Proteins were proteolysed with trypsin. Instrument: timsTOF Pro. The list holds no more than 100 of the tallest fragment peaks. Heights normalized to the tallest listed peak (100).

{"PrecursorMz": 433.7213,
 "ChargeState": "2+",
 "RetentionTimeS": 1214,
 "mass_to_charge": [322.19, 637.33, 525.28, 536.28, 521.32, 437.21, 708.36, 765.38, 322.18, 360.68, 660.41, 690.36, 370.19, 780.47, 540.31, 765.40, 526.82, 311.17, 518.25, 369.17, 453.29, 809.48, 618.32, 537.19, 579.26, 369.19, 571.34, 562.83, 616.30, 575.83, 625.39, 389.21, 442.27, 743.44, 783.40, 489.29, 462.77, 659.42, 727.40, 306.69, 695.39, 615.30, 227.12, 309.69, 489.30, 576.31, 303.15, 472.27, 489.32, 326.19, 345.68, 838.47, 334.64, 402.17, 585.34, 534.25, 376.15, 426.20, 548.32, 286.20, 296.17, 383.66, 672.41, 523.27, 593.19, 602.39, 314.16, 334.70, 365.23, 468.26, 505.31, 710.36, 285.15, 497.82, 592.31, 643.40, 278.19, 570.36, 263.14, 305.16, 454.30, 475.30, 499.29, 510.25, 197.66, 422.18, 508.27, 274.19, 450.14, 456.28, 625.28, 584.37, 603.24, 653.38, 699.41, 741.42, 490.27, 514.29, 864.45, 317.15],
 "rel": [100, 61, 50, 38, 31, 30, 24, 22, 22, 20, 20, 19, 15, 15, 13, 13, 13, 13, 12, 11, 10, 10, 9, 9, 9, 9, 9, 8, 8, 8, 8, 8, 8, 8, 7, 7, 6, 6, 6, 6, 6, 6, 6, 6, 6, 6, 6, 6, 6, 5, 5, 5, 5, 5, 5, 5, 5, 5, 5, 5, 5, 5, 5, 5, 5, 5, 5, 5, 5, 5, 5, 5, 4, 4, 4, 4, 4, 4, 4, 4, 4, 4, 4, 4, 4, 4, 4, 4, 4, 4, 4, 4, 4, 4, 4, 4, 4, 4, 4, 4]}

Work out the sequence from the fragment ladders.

Precursor record: m/z 433.7213 | charge 2+ | neutral mass 865.428 Da.

We read the y series from the C-terminus, starting from water plus a proton (19.018):
y2 322.19: +303.17 = perhaps F + R (order unknown)
y3 437.21: +115.02 = D
y4 536.28: +99.07 = V
y5 637.33: +101.05 = T
y6 708.36: +71.03 = A
y7 765.40: +57.04 = G
Difference between MH+ and the last y ion: 101.04 = T

From these steps alone: TGATVD{303.17}.

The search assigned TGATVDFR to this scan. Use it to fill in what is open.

The gap of 303.17 is FR, calculated 303.170.
The peptide's calculated mass is 865.429 Da.

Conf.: 0.99
Peak assignments:
322.19  y2+
637.33  y5+
536.28  y4+
437.21  y3+
708.36  y6+
690.36  y6-H2O+
765.40  y7+
345.68  y6-H2O++
305.16  y2-NH3+